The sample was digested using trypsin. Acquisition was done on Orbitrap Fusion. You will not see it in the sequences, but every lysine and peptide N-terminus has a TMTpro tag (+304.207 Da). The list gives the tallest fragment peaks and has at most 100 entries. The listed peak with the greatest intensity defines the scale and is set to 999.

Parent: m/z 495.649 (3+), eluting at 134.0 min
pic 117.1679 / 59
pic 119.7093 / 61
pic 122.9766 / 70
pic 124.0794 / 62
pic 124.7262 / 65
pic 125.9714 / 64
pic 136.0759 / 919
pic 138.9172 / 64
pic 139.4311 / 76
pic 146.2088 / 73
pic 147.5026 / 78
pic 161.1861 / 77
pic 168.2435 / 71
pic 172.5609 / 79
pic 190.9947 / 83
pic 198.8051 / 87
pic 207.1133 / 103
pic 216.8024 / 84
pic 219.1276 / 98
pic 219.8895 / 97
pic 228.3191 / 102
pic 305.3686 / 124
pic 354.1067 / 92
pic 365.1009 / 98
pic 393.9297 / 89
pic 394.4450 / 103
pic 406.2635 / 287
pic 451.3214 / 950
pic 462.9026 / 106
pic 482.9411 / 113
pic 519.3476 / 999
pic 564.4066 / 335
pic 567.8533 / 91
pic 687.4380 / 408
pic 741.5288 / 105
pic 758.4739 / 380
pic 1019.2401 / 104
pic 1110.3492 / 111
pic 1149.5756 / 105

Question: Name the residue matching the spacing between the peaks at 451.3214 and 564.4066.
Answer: The interval measures 113.0852 and matches leucine or isoleucine (L/I), residue mass 113.0841.

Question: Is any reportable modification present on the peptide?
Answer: None to report.

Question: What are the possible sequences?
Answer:
- TLPAAYIK: 99%

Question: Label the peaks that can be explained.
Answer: 136.0759 = immonium Y | 406.2635 = b1 | 451.3214 = y1 | 519.3476 = b2 | 564.4066 = y2 | 687.4380 = b4 | 758.4739 = b5

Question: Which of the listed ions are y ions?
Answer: y1 and y2.